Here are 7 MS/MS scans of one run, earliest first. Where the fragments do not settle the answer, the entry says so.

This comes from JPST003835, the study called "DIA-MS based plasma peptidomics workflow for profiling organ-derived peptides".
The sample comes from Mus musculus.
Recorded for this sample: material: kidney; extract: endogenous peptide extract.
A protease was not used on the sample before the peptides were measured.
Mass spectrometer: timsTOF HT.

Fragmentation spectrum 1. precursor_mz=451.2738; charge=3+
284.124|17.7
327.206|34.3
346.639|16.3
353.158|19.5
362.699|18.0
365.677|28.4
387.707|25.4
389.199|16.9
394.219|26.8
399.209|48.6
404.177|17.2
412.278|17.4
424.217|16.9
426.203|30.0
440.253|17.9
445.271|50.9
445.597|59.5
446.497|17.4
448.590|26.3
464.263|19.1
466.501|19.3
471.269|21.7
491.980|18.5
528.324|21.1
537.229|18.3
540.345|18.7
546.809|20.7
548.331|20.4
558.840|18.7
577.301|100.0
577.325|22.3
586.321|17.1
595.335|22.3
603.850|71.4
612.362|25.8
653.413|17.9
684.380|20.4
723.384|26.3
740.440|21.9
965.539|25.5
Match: not identified

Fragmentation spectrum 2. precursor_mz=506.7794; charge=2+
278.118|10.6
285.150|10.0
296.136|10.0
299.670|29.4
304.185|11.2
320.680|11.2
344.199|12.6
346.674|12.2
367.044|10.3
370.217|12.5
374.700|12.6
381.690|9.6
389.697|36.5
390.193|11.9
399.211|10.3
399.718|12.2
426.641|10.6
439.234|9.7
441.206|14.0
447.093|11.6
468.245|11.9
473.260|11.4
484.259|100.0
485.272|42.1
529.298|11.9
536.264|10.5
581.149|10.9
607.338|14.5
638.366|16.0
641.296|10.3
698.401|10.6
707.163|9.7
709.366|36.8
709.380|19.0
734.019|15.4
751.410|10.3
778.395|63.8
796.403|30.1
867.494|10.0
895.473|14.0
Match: RVNNPQSVV (90%)
Modifications: none | Share of listed intensity explained: 46% | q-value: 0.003 | Species: Mus musculus | Residues the ladder does not order: R1-N3, P5-Q6
Annotated peaks:
- b4, 484.259
- b7-H2O, 778.395
- b7-H2O 2+, 389.697
- b7, 796.403
- b6, 709.380
- b8, 895.473
- b3, 370.217
- b6-NH3 2+, 346.674
- b7-NH3 2+, 390.193
- y5, 529.298
- y3, 304.185
- b8-H2O 2+, 439.234

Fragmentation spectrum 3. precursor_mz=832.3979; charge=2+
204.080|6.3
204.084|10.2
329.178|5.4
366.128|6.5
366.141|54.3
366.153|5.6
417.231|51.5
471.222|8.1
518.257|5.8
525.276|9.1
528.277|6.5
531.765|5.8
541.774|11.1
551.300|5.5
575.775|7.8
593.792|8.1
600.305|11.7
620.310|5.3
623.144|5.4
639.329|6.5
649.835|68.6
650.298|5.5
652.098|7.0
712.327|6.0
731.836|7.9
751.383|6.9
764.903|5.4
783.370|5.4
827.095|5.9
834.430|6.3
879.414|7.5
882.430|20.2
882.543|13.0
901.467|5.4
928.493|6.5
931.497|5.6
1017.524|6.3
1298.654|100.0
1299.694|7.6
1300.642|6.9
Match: unidentified

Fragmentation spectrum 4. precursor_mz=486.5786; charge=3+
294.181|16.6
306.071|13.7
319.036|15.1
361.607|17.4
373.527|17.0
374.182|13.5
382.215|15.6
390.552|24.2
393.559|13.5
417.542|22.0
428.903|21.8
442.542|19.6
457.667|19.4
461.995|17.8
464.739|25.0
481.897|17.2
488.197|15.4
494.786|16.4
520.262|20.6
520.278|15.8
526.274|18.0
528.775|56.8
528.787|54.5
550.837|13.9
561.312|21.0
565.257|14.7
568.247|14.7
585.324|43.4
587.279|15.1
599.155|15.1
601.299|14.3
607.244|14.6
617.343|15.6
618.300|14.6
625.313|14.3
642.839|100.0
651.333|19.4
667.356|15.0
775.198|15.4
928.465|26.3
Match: [Acetyl]-MDLKFNNSRKY (95%)
Modifications: acetylation on the N-terminus | Share of listed intensity explained: 35% | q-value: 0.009 | Species: Mus musculus | Residues the ladder does not order: F5-N6, N7-Y11
Annotated peaks:
- y10 2+, 642.839
- y8 2+, 528.787
- y9 2+, 585.324
- y7, 928.465
- y7 2+, 464.739
- y9 3+, 390.552
- y8-NH3 2+, 520.262
- y5, 667.356

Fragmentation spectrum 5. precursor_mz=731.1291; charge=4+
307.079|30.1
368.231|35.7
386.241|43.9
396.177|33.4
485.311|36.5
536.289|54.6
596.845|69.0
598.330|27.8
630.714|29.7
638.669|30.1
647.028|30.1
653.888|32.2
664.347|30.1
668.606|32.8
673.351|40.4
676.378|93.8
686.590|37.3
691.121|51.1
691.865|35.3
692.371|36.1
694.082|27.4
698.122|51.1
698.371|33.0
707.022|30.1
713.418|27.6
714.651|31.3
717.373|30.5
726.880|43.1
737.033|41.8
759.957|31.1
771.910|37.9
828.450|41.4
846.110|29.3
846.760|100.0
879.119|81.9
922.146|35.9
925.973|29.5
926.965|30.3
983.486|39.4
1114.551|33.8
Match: no reliable match

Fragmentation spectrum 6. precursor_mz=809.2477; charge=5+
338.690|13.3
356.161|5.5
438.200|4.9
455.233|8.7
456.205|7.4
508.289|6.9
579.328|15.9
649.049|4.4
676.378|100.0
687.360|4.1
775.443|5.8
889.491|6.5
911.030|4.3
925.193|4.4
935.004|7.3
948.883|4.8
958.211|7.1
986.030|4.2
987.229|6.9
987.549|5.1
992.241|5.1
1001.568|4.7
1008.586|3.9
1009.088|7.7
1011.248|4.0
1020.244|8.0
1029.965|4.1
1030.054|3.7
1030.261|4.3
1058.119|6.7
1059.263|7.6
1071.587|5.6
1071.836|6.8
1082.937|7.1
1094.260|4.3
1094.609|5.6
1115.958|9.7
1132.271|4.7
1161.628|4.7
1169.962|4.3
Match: no peptide assigned

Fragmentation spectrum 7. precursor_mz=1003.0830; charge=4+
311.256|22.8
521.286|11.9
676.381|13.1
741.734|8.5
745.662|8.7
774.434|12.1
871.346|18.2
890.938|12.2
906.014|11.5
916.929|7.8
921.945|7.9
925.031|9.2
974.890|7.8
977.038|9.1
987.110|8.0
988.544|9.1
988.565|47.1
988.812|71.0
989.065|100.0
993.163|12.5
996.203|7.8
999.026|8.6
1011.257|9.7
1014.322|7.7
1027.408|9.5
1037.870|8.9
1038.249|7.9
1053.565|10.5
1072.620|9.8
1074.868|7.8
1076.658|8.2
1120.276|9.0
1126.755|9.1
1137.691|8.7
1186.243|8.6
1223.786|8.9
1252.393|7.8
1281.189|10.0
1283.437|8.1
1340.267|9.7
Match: not identified